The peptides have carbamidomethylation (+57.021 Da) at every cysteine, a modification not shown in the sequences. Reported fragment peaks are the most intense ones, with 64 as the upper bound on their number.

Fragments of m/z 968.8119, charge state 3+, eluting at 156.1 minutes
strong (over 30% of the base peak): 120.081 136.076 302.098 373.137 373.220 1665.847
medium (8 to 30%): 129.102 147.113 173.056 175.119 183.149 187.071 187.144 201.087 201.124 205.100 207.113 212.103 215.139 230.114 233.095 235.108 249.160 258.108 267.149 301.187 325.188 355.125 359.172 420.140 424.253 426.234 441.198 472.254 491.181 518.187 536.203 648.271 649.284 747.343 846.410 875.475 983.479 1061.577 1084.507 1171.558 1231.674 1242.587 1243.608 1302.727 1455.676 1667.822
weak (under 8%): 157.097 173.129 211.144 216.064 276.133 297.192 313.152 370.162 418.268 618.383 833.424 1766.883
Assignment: DGEAYLFGATITPLNVASTHVVCDPTR
Confidence: 0.99
Molecular formula: C127H198N34O42S
Matched intensity: 73%
Bond coverage: 17 of 26
Source protein: SsrA-binding protein (smpB, B4F065)
Taxon: Proteus mirabilis
Observed mass: 2903.414 Da
Annotation: 120.08 immonium F, 136.08 immonium Y, 173.06 b2, 175.12 y1, 183.15 int(PL-CO), 187.07 int(GE), 187.14 int(TI-CO), 201.09 int(EA), 207.11 int(AY-CO), 211.14 int(PL), 212.10 int(GAT-H2O), 215.14 int(TI), 230.11 int(GAT), 235.11 int(AY), 258.11 int(GEA), 276.13 int(FGA), 302.10 b3, 325.19 int(PLN), 355.13 b4-H2O, 359.17 int(VVC), 373.14 b4, 373.22 y3, 424.25 int(PLNV), 426.23 int(TPLN), 518.19 b5-H2O, 536.20 b5, 648.27 y5, 649.28 b6, 747.34 y6, 833.42 y15++, 846.41 y7, 983.48 y8, 1084.51 y9, 1171.56 y10, 1242.59 y11, 1455.68 y13, 1665.85 y15, 1766.88 y16

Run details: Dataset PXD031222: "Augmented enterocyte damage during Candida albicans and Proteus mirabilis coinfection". Species listed for the study: Candida albicans and Proteus mirabilis HI4320. Experimental condition: strain: HI4320; medium: KBM cell culture medium; treatment: none (unconditioned medium); time: 5 h. Proteolytic enzyme: trypsin. The instrument in this experiment was Q Exactive HF.